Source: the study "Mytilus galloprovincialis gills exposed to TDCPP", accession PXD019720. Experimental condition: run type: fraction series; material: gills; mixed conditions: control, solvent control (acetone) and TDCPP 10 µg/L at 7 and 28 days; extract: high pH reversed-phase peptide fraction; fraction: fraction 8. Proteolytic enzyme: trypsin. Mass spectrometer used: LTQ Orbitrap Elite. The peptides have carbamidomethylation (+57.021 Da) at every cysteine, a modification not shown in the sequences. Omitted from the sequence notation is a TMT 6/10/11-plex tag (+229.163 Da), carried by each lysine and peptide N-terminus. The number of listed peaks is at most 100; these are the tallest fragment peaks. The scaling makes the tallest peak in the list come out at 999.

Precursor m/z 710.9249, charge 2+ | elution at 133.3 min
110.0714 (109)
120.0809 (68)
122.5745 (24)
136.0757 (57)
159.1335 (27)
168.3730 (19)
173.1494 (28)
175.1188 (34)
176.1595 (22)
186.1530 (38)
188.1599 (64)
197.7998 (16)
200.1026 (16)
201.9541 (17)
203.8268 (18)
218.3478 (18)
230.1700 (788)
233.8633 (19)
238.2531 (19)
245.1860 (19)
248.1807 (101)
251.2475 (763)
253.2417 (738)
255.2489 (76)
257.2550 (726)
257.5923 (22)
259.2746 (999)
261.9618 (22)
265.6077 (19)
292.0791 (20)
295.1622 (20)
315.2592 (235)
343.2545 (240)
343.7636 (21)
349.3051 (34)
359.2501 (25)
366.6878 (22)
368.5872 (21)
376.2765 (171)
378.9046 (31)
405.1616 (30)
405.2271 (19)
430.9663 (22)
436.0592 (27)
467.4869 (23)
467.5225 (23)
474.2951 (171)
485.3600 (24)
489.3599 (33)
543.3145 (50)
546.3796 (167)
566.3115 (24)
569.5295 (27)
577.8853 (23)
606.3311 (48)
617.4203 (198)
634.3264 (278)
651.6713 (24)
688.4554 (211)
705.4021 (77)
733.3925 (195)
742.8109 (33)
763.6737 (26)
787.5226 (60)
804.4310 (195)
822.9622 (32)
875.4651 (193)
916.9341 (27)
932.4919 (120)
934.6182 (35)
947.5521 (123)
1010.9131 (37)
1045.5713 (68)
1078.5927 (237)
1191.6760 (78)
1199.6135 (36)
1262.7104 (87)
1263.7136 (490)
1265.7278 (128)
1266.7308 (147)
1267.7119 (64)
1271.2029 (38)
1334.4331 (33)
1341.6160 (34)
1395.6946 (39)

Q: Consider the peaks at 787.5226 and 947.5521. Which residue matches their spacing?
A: The observed gap, 160.0295, agrees with the residue mass of cysteine (C) with carbamidomethylation, 160.0306.

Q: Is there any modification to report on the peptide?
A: No modification to report.

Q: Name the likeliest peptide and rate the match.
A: IMCVAAGIK (0.99)

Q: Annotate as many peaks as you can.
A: 200.1026 int. AAG, 230.1700 intact tag, 315.2592 a1, 343.2545 b1, 359.2501 y1-NH3, 376.2765 y1, 474.2951 b2, 489.3599 y2, 546.3796 y3, 606.3311 a3, 617.4203 y4, 634.3264 b3, 688.4554 y5, 705.4021 a4, 733.3925 b4, 787.5226 y6, 804.4310 b5, 875.4651 b6, 932.4919 b7, 947.5521 y7, 1045.5713 b8, 1078.5927 y8